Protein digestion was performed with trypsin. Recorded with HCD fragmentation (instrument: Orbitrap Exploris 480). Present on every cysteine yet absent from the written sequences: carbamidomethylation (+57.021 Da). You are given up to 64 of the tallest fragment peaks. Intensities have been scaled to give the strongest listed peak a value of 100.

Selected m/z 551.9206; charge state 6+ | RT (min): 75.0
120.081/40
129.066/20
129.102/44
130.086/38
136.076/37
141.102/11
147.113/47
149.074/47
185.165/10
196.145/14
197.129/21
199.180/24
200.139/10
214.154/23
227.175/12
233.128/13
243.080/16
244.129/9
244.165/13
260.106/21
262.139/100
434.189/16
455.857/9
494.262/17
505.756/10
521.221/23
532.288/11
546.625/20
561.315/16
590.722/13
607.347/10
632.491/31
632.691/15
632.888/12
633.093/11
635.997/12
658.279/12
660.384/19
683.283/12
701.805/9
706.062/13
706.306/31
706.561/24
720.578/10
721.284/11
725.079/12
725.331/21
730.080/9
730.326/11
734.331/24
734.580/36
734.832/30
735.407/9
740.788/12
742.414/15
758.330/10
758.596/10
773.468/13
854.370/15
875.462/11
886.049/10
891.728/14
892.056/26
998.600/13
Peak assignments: none
Best hit: none found